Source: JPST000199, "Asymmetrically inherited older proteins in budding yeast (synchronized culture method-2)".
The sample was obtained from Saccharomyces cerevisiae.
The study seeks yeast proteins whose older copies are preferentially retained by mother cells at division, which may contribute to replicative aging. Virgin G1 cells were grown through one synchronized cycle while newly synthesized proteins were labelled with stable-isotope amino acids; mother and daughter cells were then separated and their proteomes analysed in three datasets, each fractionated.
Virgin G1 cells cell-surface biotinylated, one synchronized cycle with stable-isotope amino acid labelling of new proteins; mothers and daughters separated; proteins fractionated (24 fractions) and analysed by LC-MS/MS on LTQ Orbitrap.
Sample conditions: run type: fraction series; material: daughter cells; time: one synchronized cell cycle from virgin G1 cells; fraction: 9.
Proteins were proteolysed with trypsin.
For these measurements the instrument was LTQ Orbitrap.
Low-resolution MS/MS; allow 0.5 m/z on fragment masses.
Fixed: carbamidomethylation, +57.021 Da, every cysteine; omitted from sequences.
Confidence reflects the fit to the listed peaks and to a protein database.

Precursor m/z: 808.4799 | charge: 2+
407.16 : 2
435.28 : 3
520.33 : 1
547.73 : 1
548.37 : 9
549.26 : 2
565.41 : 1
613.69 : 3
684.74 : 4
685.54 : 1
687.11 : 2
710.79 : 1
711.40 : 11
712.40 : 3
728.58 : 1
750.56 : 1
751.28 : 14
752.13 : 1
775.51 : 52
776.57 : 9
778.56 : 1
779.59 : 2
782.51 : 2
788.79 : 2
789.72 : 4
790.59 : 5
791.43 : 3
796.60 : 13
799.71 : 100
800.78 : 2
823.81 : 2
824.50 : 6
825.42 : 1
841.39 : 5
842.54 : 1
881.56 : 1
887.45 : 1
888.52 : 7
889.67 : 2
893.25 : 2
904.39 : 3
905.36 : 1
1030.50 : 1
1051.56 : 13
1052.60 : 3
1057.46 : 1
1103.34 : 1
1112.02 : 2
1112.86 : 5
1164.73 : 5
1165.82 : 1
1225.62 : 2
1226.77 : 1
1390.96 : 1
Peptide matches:
1. QPIIIYIPPTGELR[Label:13C(6)] 0.90
Modifications: a heavy SILAC label on R14
Chemical formula: C70[13C]6H124N18O20
Monoisotopic mass: 1614.9441 Da
Matched intensity: 72%
Bond coverage: 4 of 13
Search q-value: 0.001
Organism: Saccharomyces cerevisiae
Neutral mass: 1614.945 Da
Annotated peaks: 435.28 -> b4-NH3, 548.37 -> b5-NH3, 549.26 -> b5-NH3 isotope, 711.40 -> b6-NH3, 712.40 -> b6-NH3 isotope, 775.51 -> y7, 776.57 -> y7 isotope, 799.71 -> prec-H2O++, 824.50 -> b7-NH3, 825.42 -> b7-NH3 isotope, 841.39 -> b7, 842.54 -> b7 isotope, 888.52 -> y8, 889.67 -> y8 isotope, 1051.56 -> y9, 1052.60 -> y9 isotope, 1164.73 -> y10, 1165.82 -> y10 isotope